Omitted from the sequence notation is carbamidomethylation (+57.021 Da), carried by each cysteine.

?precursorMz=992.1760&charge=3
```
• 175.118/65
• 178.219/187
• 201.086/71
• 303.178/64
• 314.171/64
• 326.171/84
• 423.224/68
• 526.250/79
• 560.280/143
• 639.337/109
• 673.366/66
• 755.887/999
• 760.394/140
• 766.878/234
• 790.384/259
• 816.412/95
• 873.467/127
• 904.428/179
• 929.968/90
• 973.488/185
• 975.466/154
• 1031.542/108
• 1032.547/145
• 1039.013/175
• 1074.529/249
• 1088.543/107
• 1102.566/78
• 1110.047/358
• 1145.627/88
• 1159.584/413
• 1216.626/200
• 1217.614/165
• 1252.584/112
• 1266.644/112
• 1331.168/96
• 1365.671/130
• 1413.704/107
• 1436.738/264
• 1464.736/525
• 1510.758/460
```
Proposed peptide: unknown
Precursor neutral mass: 2973.506 Da

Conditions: This one is from Homo sapiens. Sample details: strain: HEK-293T; material: cells; genotype: Flag empty vector; treatment: anti-Flag immunoprecipitation; time: 48 h after transfection; extract: Flag M2-agarose pull-down, SDS-PAGE. Digestion: trypsin. Measured on Orbitrap Fusion Lumos (HCD).